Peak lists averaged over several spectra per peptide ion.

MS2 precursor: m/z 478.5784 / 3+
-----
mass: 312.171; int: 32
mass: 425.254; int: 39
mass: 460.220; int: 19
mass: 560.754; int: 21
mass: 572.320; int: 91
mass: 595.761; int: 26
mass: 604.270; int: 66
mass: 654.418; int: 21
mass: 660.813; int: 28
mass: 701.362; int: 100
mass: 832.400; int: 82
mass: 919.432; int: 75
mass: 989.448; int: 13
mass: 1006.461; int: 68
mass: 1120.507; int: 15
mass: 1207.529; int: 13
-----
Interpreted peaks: {"y(2)": 312.17, "y(3)": 425.25, "y(4)": 572.32, "y(5)": 701.36, "y(6)": 832.40, "y(7)": 919.43, "y(7)^2": 460.22, "y(8)": 1006.46, "y(9)": 1120.51, "y(9)^2": 560.75, "y(10)": 1207.53, "y(10)^2": 604.27, "y(11)^2": 660.81, "y(10)-NH3^2": 595.76}
Top hit: ILSNSSMEFLHR
Confidence: 99%
Elemental formula: C62H100N18O19S; Share of listed intensity explained: 95%; Cleavages seen: 10 of 11; Residues the ladder does not order: H11-R12

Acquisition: organism=Zea mays. Tandem mass spectra were obtained by CID.